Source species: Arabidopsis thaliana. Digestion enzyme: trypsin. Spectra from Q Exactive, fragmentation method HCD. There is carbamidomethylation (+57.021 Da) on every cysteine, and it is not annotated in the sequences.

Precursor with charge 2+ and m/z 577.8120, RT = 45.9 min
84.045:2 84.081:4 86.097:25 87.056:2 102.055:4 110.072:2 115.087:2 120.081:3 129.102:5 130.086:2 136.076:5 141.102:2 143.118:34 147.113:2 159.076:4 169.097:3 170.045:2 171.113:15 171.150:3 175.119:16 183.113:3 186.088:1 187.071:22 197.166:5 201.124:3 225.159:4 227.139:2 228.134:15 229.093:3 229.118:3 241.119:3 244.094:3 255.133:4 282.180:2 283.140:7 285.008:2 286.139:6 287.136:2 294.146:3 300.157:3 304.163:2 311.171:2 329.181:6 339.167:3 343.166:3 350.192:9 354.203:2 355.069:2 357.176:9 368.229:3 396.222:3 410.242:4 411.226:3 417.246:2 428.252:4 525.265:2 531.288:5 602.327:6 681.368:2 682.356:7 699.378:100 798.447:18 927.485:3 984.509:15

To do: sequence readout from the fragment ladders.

The precursor ion (m/z 577.8120, charge 2+) has a neutral mass of 1153.609 Da.

Starting from water plus a proton (19.018), the y series reads from the C-terminus:
y1 175.119: +156.101 = R
y2 304.163: +129.044 = E
y3 417.246: +113.083 = L/I
y4 531.288: +114.042 = N
y5 602.327: +71.039 = A
y6 699.378: +97.051 = P
y7 798.447: +99.069 = V
y8 927.485: +129.038 = E
y9 984.509: +57.024 = G
From the end of the y ladder to the whole peptide (MH+): 170.11 = a gap (could be A + V, or G + L/I, in either order)

Series: b; read from: N-terminus; start: a proton (1.007):
b2 171.113: +170.106 = a gap (could be A + V, or G + L/I, in either order)
b3 228.134: +57.021 = G
b4 357.176: +129.042 = E

Sequence with mass gaps: <gap 170.106>GEVPANLER. L stands for leucine or isoleucine, which have the same mass.

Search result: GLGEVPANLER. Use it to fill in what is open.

170.106 Da is GL, whose residues add up to 170.106.
The whole peptide comes to 1153.609 Da, against 1153.609 measured.

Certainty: 99%
Interpreted peaks:
699.378 y6
143.118 a2
86.097 imm L/I
187.071 int. GE
798.447 y7
175.119 y1
171.113 b2
228.134 b3
984.509 y9
350.192 y6 2+
357.176 b4
682.356 y6-NH3
283.140 int. PAN
602.327 y5
286.139 int. GEV
329.181 a4
531.288 y4
159.076 int. GE-CO
102.055 imm E
339.167 b4-H2O
396.222 int. PANL
169.097 int. PA
229.118 int. EV
201.124 int. EV-CO
927.485 y8
300.157 int. LGE
417.246 y3
525.265 int. PANLE
84.045 imm E-H2O
141.102 int. PA-CO
87.056 imm N
287.136 y2-NH3
681.368 y6-H2O
304.163 y2
186.088 int. AN